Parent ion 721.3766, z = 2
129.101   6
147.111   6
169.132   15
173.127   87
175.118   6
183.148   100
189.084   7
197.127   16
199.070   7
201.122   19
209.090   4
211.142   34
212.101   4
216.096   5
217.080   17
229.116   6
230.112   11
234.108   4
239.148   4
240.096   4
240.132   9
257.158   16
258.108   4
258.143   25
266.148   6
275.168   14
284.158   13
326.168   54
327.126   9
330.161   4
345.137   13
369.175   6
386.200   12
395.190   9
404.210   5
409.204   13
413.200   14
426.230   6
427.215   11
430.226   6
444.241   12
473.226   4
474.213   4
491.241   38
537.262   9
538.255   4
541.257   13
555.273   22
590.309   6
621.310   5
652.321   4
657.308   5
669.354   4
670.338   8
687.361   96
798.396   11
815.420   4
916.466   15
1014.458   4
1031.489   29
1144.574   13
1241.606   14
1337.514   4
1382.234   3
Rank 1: TVPLDTQPVSEQK - almost certain
Chemical formula: C62H104N16O23 | Calculated monoisotopic mass: 1440.7460 Da | Precursor mass error: -5.1 ppm | Explained intensity: 88% | Bonds covered: 11 of 12 | Protein match: Coatomer subunit gamma (MGAL_10B001934, A0A8B6BSR2) | Residues: 578-590 | Measured neutral mass: 1440.739 Da | Residues whose order the peaks leave open: T1-V2
What each peak is: 147.11 -> y1, 275.17 -> y2, 404.21 -> y3, 491.24 -> y4, 590.31 -> y5, 687.36 -> y6, 815.42 -> y7, 916.47 -> y8, 1031.49 -> y9, 1144.57 -> y10, 621.31 -> y11^2, 201.12 -> b2, 129.10 -> y1-H2O, 257.16 -> y2-H2O, 258.14 -> y2-NH3, 386.20 -> y3-H2O, 473.23 -> y4-H2O, 474.21 -> y4-NH3, 669.35 -> y6-H2O, 670.34 -> y6-NH3, 798.40 -> y7-NH3, 1014.46 -> y9-NH3, 173.13 -> a2, 169.13 -> internal-VP-CO, 183.15 -> internal-PL-CO, 189.08 -> internal-DT-CO, 197.13 -> internal-VP, 199.07 -> internal-DT-H2O, 211.14 -> internal-PL, 212.10 -> internal-TQ-H2O, 217.08 -> internal-DT, 229.12 -> internal-LD, 230.11 -> internal-TQ, 240.10 -> internal-EQ-H2O, 258.11 -> internal-EQ, 266.15 -> internal-PVS-H2O, 284.16 -> internal-PVS, 326.17 -> internal-PLD, 327.13 -> internal-DTQ-H2O, 330.16 -> internal-LDT, 345.14 -> internal-DTQ, 413.20 -> internal-PVSE, 426.23 -> internal-TQPV, 427.22 -> internal-PLDT, 541.26 -> internal-PVSEQ, 555.27 -> internal-PLDTQ, 652.32 -> internal-PLDTQP

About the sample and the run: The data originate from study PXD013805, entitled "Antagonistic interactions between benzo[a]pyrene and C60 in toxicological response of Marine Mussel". The analysed material came from Mytilus galloprovincialis. Marine mussels were exposed for 3 days to benzo[a]pyrene, fullerene (nC60) or mixtures of benzo[a]pyrene with 1 mg/L nC60, against a DMSO vehicle control, to study the interaction of the two contaminants. Label-free shotgun proteomics of digestive gland tissue (3 pooled mussels per replicate) was used alongside DNA damage biomarkers and chemical uptake measurements. The sample: material: digestive gland. Proteins were cut into peptides with trypsin. The mass spectrometer was LTQ Orbitrap Velos.